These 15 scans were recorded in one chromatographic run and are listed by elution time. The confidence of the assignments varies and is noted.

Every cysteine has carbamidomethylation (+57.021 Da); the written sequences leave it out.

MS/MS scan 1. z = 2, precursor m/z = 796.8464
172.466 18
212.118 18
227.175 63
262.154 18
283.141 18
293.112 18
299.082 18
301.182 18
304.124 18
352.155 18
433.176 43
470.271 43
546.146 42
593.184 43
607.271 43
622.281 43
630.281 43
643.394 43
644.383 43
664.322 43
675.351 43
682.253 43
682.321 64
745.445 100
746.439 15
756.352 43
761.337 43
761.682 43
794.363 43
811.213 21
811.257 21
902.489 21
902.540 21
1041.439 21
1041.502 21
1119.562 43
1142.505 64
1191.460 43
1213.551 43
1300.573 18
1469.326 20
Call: [Acetyl]-SYSATDNHGTDTGPK (confidence 0.90)
Peak annotations:
- 1142.505: y11
- 433.176: b4-18
- 607.271: y12^2
- 1191.460: b11
- 1213.551: y12
- 293.112: b2
- 301.182: y3
- 352.155: a3
- 1300.573: y13

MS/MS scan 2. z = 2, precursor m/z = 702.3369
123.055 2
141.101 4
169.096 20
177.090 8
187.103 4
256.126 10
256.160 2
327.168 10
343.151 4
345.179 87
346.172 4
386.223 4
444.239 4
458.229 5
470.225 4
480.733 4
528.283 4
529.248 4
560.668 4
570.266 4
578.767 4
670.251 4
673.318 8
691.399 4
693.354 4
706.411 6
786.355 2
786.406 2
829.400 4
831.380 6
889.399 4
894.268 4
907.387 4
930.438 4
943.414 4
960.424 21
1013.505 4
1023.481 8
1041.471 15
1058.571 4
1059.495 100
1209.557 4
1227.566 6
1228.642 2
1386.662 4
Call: ETGDKAAASEVPASA (confidence 0.90)
Peak annotations:
- 1059.495: b11
- 345.179: y4
- 960.424: b10
- 169.096: internal PA
- 1041.471: b11-18
- 256.126: internal PAS
- 327.168: y4-18
- 177.090: y2
- 673.318: b7
- 1227.566: b13
- 831.380: b9
- 141.101: internal PA-28
- 444.239: y5
- 570.266: b12-17^2
- 578.767: b12^2
- 943.414: b10-17
- 1209.557: b13-18

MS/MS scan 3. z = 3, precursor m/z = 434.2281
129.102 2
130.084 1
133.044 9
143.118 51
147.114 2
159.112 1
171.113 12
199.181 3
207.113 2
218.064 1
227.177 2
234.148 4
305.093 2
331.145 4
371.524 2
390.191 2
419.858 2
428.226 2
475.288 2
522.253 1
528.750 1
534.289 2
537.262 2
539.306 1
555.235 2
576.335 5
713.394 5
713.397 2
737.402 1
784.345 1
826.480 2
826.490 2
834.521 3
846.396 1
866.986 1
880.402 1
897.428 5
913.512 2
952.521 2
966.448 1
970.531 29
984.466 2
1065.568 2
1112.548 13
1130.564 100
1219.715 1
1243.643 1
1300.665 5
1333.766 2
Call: GLCGSIHTQISK (confidence 0.99)
Peak annotations:
- 1130.564: y10
- 143.118: a2
- 970.531: y9
- 1112.548: y10-18
- 171.113: b2
- 133.044: immonium C(cam)
- 713.394: y6
- 1300.665: precursor
- 576.335: y5
- 234.148: y2
- 331.145: b3
- 913.512: y8
- 305.093: internal CGS
- 826.480: y7
- 475.288: y4
- 952.521: y9-18
- 147.114: y1
- 129.102: y1-18
- 428.226: precursor-18^3
- 1243.643: y11

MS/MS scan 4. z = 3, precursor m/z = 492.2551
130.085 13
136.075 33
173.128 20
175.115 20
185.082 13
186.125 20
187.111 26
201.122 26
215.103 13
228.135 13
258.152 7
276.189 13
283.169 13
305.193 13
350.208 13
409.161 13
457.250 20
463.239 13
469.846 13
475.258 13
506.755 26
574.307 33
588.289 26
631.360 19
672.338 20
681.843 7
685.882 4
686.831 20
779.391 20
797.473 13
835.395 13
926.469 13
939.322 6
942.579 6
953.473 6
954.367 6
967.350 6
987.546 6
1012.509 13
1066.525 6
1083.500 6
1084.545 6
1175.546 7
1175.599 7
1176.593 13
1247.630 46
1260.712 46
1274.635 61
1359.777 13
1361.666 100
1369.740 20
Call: ISVYSPHTAVDSAK (confidence 0.90)
Peak annotations:
- 1361.666: y13
- 1274.635: y12
- 136.075: immonium Y
- 201.122: b2
- 506.755: y10^2
- 588.289: y11^2
- 173.128: a2
- 672.338: y13-18^2
- 1012.509: y10
- 130.085: y1-17
- 463.239: y9^2

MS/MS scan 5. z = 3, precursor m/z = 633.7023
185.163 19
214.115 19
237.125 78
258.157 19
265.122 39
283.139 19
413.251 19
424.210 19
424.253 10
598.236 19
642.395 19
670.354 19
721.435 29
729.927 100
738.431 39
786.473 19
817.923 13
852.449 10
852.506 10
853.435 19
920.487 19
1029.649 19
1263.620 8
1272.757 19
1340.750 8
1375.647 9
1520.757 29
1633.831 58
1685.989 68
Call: GGVNISVVHGKLPPQAVAR (confidence 0.90)
Peak annotations:
- 729.927: y14^2
- 1685.989: y16
- 738.431: y7
- 214.115: b3
- 786.473: y15^2
- 920.487: b10
- 1272.757: y12

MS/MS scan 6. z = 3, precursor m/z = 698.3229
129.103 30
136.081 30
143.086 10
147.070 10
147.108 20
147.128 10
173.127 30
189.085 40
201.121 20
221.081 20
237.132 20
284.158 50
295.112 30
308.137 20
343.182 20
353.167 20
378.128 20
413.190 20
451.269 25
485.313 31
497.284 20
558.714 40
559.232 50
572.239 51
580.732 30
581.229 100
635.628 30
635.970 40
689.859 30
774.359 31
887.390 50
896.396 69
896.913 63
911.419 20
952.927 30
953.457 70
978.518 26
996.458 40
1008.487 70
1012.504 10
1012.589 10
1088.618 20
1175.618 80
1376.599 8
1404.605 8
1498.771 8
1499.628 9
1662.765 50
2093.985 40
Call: TSIEDSEDHTLNYHLYR (confidence 0.90)
Peak annotations:
- 896.396: y14^2
- 284.158: b3-18
- 887.390: y14-18^2
- 1662.765: y13
- 189.085: b2
- 996.458: y16^2
- 774.359: y12^2
- 635.628: y15^3
- 952.927: y15^2
- 978.518: y7
- 451.269: y3

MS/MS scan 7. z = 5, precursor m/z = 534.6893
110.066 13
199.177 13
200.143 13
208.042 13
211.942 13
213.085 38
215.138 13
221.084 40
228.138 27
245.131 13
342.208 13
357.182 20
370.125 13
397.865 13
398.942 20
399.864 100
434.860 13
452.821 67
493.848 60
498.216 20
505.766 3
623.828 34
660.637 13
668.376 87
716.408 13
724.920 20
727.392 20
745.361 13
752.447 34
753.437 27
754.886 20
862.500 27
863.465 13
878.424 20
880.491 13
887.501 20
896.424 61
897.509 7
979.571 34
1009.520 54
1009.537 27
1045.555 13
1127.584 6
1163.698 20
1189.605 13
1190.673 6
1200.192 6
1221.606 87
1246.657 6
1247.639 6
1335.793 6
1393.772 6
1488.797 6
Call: HARPFEGTLPDLGDAIVQGSKPVHK (confidence 0.90)
Peak annotations:
- 668.376: y13^2
- 1221.606: b11
- 896.424: b8
- 1009.520: b9
- 752.447: y7
- 979.571: y9
- 862.500: y8-18
- 724.920: y14^2
- 878.424: b8-18
- 887.501: y17^2
- 1163.698: y11
- 215.138: internal TL
- 245.131: internal PF
- 716.408: y14-17^2
- 745.361: b14-17^2
- 863.465: y8-17
- 880.491: y8

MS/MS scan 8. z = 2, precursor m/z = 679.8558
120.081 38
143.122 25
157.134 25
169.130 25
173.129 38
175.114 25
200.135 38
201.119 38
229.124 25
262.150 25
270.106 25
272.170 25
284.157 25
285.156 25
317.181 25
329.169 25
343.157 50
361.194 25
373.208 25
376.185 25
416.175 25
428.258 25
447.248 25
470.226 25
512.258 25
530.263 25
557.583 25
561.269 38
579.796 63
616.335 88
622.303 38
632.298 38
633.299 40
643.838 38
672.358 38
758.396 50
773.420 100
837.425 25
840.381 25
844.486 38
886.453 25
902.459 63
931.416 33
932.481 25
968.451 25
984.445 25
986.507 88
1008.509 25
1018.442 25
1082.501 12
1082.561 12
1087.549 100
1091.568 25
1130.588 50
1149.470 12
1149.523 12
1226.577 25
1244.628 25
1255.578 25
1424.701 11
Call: SLATDLAAANHFK (confidence 0.90)
Peak annotations:
- 1087.549: y10
- 986.507: y9
- 579.796: y11^2
- 758.396: y7
- 120.081: immonium F
- 173.129: a2
- 672.358: b7
- 373.208: b4
- 470.226: b5-18

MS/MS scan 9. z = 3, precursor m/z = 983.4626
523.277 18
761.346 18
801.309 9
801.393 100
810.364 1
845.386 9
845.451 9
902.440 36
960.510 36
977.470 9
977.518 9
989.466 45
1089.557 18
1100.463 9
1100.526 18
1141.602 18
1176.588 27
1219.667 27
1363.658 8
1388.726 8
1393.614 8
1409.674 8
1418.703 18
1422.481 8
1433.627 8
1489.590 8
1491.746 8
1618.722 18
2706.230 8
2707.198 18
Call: ELPEYEKSLLESPDDDVSTPSDAHFK (confidence 0.90)
Peak annotations:
- 801.393: y7
- 989.466: y9
- 902.440: y8
- 761.346: b6
- 1089.557: b9
- 1418.703: b12
- 977.470: precursor-18^3
- 1433.627: y13
- 2706.230: y24

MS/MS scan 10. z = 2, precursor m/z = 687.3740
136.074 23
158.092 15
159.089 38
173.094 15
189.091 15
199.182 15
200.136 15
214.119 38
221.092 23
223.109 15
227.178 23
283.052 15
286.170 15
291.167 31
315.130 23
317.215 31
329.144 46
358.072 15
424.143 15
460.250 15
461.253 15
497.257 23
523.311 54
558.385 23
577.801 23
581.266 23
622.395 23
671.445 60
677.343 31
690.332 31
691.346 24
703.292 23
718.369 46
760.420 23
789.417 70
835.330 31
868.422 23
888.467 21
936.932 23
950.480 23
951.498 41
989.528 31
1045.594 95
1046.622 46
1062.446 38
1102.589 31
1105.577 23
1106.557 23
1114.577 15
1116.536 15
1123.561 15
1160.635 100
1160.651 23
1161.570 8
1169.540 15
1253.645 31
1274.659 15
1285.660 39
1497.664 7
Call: VNDPNYLQIGLK (confidence 0.90)
Peak annotations:
- 1160.635: y10
- 1045.594: y9
- 671.445: y6
- 523.311: y9^2
- 329.144: b3
- 214.119: b2
- 317.215: y3
- 136.074: immonium Y
- 703.292: b6
- 1274.659: y11

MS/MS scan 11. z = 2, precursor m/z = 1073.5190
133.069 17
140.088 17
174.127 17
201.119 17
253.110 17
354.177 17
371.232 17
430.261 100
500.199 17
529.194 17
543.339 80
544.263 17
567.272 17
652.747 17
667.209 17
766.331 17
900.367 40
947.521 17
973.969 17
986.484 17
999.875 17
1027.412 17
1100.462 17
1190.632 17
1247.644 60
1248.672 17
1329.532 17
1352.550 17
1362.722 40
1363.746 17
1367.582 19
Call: TVGNPDAEDGGFNESILPSVK (confidence 0.60)
Peak annotations:
- 430.261: y4
- 1247.644: y12
- 201.119: b2
- 354.177: b4-18
- 766.331: b8-18
- 1190.632: y11

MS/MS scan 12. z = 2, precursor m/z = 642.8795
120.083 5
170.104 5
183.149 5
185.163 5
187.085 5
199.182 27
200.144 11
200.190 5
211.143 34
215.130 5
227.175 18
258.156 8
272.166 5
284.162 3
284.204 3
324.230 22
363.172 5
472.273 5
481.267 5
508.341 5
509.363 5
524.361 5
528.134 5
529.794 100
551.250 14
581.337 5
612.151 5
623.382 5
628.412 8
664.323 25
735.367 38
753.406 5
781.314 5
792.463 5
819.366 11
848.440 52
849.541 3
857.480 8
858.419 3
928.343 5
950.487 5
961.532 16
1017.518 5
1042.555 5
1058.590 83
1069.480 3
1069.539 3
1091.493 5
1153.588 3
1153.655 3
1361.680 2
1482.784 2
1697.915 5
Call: LIPLLAIDSSSR (confidence 0.99)
Peak annotations:
- 529.794: y10^2
- 1058.590: y10
- 848.440: y8
- 735.367: y7
- 211.143: internal IP
- 199.182: a2
- 664.323: y6
- 324.230: b3
- 227.175: b2
- 961.532: y9
- 551.250: y5
- 183.149: internal IP-28
- 481.267: y9^2
- 849.541: b8
- 1153.655: y11-18

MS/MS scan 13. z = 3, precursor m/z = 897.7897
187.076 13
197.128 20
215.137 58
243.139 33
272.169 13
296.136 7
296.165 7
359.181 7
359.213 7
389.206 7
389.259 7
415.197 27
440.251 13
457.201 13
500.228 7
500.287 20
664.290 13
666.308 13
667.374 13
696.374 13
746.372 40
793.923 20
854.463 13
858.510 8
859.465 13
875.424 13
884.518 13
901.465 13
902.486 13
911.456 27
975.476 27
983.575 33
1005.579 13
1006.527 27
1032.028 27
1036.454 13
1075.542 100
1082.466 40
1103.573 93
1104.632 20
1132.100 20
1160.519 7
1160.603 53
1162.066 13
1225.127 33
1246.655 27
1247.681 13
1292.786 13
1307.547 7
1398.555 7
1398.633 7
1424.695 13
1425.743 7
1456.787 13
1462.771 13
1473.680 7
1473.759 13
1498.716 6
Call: ELEGLSLQGDQEKYNELGEWILK (confidence 0.90)
Peak annotations:
- 1075.542: y18^2
- 215.137: a2
- 1160.603: y20^2
- 243.139: b2
- 1225.127: y21^2
- 911.456: y15^2
- 975.476: y16^2
- 1032.028: y17^2
- 1246.655: y10-18
- 1132.100: y19^2
- 858.510: y7

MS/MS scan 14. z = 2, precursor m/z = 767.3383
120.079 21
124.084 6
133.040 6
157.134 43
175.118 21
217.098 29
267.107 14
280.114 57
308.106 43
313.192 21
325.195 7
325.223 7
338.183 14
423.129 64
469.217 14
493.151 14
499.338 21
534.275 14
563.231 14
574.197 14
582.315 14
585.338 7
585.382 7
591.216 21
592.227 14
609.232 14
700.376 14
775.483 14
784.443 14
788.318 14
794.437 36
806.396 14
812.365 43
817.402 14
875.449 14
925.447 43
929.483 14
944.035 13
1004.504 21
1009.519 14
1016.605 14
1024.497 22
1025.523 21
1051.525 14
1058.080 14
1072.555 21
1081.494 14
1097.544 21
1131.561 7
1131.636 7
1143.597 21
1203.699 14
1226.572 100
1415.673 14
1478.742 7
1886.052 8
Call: CFDSVIDDLMYR (confidence 0.99)
Peak annotations:
- 1226.572: y10
- 423.129: b3
- 280.114: a2
- 812.365: y6
- 925.447: y7
- 308.106: b2
- 1024.497: y8
- 120.079: immonium F
- 175.118: y1
- 591.216: b5-18
- 338.183: y2
- 469.217: y3
- 582.315: y4
- 609.232: b5

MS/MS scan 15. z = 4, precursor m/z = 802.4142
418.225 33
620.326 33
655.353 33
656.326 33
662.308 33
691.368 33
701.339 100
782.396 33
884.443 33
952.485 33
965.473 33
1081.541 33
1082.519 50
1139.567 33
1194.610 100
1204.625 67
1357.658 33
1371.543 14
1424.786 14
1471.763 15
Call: TLESGNVVPGGGAVEAALNIYLENFATTVGSR (confidence 0.90)
Peak annotations:
- 701.339: b7
- 1194.610: y11
- 620.326: y6
- 691.368: y7
- 782.396: b8-18
- 952.485: y9
- 1081.541: y10
- 1139.567: b13
- 1357.658: y12

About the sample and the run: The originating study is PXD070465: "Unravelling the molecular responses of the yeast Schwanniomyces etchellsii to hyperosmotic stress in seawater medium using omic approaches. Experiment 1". Sample conditions: organism: Schwanniomyces etchellsii; strain: CECT 11406; material: yeast cells. For digestion, trypsin was used. Note that the instrument was TripleTOF 6600+.